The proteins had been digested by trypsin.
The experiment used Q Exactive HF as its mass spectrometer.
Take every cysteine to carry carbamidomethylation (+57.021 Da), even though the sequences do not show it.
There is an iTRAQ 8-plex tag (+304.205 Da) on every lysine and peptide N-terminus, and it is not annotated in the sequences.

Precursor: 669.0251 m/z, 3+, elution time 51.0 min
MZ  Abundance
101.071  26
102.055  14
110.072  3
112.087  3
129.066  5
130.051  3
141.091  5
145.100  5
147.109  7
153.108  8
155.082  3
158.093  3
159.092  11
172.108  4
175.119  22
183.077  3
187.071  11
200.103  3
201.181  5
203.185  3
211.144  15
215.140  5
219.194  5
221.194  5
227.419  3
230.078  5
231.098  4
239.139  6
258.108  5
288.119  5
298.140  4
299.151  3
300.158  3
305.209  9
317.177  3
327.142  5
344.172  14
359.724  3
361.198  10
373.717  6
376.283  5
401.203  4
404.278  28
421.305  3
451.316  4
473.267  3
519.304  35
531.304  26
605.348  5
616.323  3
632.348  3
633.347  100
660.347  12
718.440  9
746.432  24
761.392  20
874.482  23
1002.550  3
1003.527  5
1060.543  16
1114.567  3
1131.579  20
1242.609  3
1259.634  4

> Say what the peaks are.
101.071 -> imm(Q), 102.055 -> imm(E), 112.087 -> imm(R-17), 129.066 -> AG internal, 158.093 -> y1-17, 159.092 -> imm(W), 172.108 -> QA-28 internal, 175.119 -> y1, 187.071 -> GE internal, 200.103 -> QA internal, 215.140 -> LT internal, 230.078 -> DN internal, 231.098 -> TE internal, 258.108 -> AGE internal, 288.119 -> TEG internal, 344.172 -> y2-17, 361.198 -> y2, 376.283 -> a1, 401.203 -> GELT internal, 404.278 -> b1, 519.304 -> b2, 531.304 -> y4, 605.348 -> a3, 616.323 -> b3-17, 633.347 -> b3, 660.347 -> y5, 718.440 -> a4, 746.432 -> b4, 761.392 -> y6, 874.482 -> b5, 1002.550 -> b7, 1003.527 -> y8, 1060.543 -> y9, 1114.567 -> b8-17, 1131.579 -> b8, 1242.609 -> y11-17, 1259.634 -> y11

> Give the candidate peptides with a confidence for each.
VDNIQAGELTEGIWR
Est. probability: 99%

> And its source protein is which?
FACT complex subunit SSRP1 (SSRP1, A0A452E8Q1), residues 40 to 54; it is shared, with other genes numbering 2.